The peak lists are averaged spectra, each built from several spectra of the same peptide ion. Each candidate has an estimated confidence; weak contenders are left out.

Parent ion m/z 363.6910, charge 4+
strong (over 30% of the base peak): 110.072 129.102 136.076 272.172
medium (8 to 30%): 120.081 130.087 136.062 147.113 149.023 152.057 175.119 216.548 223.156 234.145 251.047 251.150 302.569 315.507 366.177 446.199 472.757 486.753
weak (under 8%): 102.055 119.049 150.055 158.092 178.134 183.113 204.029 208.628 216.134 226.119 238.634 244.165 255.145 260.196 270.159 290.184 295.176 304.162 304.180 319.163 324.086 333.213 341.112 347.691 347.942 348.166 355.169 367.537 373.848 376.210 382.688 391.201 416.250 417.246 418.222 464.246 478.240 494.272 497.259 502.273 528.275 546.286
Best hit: HLDKLNNHM[Oxidation]VSK
Confidence in the match: 99%
Molecular formula: C61H102N20O19S
Calculated monoisotopic mass: 1450.7351 Da
Bond coverage: 9 of 11
Residues whose order the peaks leave open: H1-L2
Ion assignments: [(147.113, "y1"), (234.145, "y2"), (333.213, "y3"), (251.150, "b2"), (366.177, "b3"), (494.272, "b4"), (304.180, "b5 2+"), (418.222, "b7 2+"), (486.753, "b8 2+"), (373.848, "b9 3+"), (129.102, "y1-H2O"), (130.087, "y1-NH3"), (216.134, "y2-H2O"), (416.250, "y4-CH4SO"), (348.166, "b3-H2O"), (238.634, "b4-H2O 2+"), (295.176, "b5-H2O 2+"), (478.240, "b8-NH3 2+"), (223.156, "a2"), (347.691, "prec-CH4SO 4+"), (110.072, "H immonium"), (347.942, "prec-CH4SO 4+ isotope")]

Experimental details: The sample material stems from Escherichia coli. Fragmentation = HCD.